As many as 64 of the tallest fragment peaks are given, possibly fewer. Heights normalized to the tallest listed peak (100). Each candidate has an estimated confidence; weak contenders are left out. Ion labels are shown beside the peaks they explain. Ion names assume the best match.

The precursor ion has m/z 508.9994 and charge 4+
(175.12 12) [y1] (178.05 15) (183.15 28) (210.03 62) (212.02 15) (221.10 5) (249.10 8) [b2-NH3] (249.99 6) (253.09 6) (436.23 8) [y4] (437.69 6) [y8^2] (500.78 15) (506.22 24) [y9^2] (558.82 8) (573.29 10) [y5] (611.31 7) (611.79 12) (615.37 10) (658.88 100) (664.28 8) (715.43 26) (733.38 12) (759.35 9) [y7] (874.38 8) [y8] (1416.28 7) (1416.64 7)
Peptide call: QHAFNTLPLHDAN(+0.98)HFGGR
Estimated probability: 0.85
Other candidates: none of these, 0.15
Mods: deamidation on N13
Explained intensity: 19%
Backbone bonds with an ion: 6 of 17

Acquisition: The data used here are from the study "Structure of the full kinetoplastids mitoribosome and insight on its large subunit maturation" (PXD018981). The study's record names Leishmania tarentolae and Trypanosoma cruzi cruzi. Digestion was done with trypsin. The mass spectrometer was Q Exactive.